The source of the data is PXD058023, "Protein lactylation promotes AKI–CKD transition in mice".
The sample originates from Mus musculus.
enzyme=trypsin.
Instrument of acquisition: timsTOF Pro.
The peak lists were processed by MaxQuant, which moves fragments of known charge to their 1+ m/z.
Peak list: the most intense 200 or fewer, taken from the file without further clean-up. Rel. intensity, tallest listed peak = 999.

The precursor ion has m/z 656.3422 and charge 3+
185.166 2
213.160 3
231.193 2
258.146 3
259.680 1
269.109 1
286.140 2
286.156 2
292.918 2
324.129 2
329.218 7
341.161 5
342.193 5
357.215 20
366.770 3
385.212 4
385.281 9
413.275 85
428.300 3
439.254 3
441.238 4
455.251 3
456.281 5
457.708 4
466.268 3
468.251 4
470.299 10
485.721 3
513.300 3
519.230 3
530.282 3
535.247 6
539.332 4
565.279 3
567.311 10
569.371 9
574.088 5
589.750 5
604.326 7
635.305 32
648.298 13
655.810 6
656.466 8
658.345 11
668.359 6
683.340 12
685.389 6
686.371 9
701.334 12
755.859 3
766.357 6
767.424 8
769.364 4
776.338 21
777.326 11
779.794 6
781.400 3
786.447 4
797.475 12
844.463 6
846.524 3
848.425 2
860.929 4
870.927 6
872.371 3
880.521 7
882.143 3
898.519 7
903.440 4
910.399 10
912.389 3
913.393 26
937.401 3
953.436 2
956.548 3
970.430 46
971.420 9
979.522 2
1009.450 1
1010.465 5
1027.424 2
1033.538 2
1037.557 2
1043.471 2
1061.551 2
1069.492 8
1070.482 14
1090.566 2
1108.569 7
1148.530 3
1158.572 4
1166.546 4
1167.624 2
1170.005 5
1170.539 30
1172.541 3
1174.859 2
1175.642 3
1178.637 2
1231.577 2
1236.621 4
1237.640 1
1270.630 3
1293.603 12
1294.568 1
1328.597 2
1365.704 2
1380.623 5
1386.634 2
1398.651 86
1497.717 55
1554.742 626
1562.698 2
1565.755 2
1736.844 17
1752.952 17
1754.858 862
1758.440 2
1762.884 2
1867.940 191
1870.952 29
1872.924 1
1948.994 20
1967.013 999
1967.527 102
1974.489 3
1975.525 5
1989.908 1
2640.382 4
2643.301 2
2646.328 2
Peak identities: 185.166: a2, 213.160: b2, 258.146: internal K[Lactyl]G, 286.140: internal GVE, 324.129: internal GHE, 357.215: internal K[Lactyl]GV, 385.281: a3, 413.275: b3, 470.299: b4, 485.721: y9(2+), 535.247: y10(2+), 569.371: b5, 635.305: y12(2+), 769.364: y15-NH3(2+), 776.338: y7, 797.475: b7, 880.521: b8-H2O, 898.519: b8, 913.393: y8, 970.430: y9, 1069.492: y10, 1170.539: y11, 1380.623: y13-H2O, 1398.651: y13, 1497.717: y14, 1554.742: y15, 1736.844: y16-H2O, 1754.858: y16, 1867.940: y17, 1967.013: precursor
Putative peptide: VIK[Lactyl]GVEVTVGHEQEEGGK [90%]
Elemental formula: C84H139N23O31
Precursor error: +2.0 ppm
Bond coverage: 11 of 17
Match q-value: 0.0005
Stretches of unproven order: E12-K18